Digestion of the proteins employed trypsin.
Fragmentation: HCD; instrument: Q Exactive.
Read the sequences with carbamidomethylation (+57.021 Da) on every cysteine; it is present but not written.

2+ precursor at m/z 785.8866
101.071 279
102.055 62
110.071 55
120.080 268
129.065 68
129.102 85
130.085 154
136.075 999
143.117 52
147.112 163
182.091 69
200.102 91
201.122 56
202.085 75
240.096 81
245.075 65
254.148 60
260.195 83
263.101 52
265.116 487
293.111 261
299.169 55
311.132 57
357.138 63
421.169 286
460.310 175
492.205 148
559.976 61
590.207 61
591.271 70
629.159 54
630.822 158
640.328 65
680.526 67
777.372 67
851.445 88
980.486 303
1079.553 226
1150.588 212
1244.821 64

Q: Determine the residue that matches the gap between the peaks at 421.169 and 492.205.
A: Measured gap 71.036 versus residue mass 71.037: a match to alanine (A).

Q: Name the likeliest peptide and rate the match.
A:
- YEQAVEDFESLLK, confident, 99%

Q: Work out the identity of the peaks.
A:
m/z 136.075: immonium Y
m/z 265.116: a2
m/z 980.486: y8
m/z 421.169: b3
m/z 101.071: immonium Q
m/z 120.080: immonium F
m/z 293.111: b2
m/z 1079.553: y9
m/z 1150.588: y10
m/z 460.310: y4
m/z 147.112: y1
m/z 630.822: y11-H2O^2+
m/z 130.085: y1-NH3
m/z 492.205: b4
m/z 200.102: internal QA
m/z 851.445: y7
m/z 129.102: y1-H2O
m/z 260.195: y2
m/z 591.271: b5
m/z 777.372: parent-NH3^2+
m/z 245.075: internal ED
m/z 102.055: immonium E
m/z 201.122: internal SL
m/z 299.169: internal QAV
m/z 263.101: internal DF

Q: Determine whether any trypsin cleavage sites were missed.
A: None present.